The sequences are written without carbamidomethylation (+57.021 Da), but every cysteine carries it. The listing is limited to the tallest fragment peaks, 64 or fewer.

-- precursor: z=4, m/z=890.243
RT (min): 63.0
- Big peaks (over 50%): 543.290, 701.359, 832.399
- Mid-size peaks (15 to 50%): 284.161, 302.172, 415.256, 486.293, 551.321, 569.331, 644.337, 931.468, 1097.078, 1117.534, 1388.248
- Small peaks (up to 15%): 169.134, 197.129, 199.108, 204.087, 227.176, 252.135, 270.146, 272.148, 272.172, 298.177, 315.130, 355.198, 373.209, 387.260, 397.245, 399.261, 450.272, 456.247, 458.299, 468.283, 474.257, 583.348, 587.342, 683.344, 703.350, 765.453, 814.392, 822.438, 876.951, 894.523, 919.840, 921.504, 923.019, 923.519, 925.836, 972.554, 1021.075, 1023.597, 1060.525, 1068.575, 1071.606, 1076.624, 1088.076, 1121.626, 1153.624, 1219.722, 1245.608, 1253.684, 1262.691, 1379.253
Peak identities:
- 272.172: y2+
- 543.290: y5+
- 272.148: y5++
- 644.337: y6+
- 701.359: y7+
- 832.399: y8+
- 931.468: y9+
- 1117.534: y11+
- 876.951: y17++
- 1068.575: y20++
- 1097.078: y21++
- 1153.624: y22++
- 1253.684: y24++
- 1388.248: y27++
- 925.836: y27+++
- 302.172: b3+
- 415.256: b4+
- 486.293: b5+
- 587.342: b6+
- 683.344: y7-H2O+
- 814.392: y8-H2O+
- 1088.076: y21-H2O++
- 1379.253: y27-H2O++
- 284.161: b3-H2O+
- 397.245: b4-H2O+
- 468.283: b5-H2O+
- 569.331: b6-H2O+
- 765.453: b8-H2O+
- 1121.626: b12-H2O+
- 894.523: b18-H2O++
- 387.260: a4+
- 458.299: a5+
- 169.134: PV-CO internal
- 197.129: PV internal
- 199.108: TP internal
- 227.176: LL internal
- 252.135: ATP-H2O internal
- 270.146: ATP internal
- 298.177: TPV internal
- 315.130: QGE internal
- 373.209: TASL internal
- 399.261: TLLA internal
- 583.348: PTASLL internal
Putative peptide: STLLATPVPTASLLGNLRPPSLLQGEVMGTPSSPR (confident)
Formula: C156H265N43O49S
Calculated monoisotopic mass: 3556.9287 Da
Share of listed intensity explained: 81%
Cleavages seen: 17 of 34
Protein: von Willebrand factor C and EGF domain-containing protein (VWCE, Q96DN2)
Neutral mass: 3556.943 Da
Order not fixed by the main ion series: S1-L3, P7-V8, P9-A11, S12-L13, N16-R18, P19-Q24, G25-E26, P31-S33, P34-R35

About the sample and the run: Source organism: Homo sapiens. Peptides were fragmented with HCD.